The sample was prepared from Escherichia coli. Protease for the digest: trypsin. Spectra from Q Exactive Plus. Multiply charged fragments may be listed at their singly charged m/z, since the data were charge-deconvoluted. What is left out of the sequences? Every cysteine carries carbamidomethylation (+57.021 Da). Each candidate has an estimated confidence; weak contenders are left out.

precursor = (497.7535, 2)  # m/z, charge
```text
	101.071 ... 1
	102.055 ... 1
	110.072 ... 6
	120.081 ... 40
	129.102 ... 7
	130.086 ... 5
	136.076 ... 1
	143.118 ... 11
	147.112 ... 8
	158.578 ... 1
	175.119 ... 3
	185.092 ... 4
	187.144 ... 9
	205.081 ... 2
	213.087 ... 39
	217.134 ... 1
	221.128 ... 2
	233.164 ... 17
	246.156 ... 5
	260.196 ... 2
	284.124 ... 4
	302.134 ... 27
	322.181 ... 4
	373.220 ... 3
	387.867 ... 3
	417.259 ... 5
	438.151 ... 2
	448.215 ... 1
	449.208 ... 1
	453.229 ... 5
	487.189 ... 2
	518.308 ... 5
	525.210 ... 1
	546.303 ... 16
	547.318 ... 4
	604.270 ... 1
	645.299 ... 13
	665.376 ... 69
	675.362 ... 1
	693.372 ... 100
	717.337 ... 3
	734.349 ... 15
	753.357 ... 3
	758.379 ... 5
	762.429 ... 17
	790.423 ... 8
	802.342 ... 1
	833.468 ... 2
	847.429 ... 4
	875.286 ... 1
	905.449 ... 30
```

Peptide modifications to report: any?
None to report.

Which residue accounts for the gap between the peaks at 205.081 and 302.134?
The spacing of 97.053 matches proline (P), whose residue mass is 97.053.

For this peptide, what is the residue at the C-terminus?
The residue is alanine (A).

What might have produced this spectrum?
FIREFPDA (confidence 99%)

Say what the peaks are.
693.372 (b5), 665.376 (a5), 120.081 (immonium F), 213.087 (int. PD), 905.449 (b7), 302.134 (y3), 762.429 (a6), 233.164 (a2), 546.303 (b4), 734.349 (y6), 790.423 (b6), 518.308 (a4), 453.229 (b7^2), 417.259 (b3), 847.429 (y7), 284.124 (y3-H2O), 185.092 (int. PD-CO), 205.081 (y2), 675.362 (b5-H2O), 102.055 (immonium E)

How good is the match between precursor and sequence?
Taking 497.7533 as the calculated m/z, the error equals +0.5 ppm.

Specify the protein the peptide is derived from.
Fructose-1,6-bisphosphatase class 1 (fbp, P0A993), residues 325 to 332.

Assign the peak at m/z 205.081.
At m/z 205.081: y2, corresponding to the last 2 residues (DA), charge 1+.

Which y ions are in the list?
y2, y3, y6 and y7.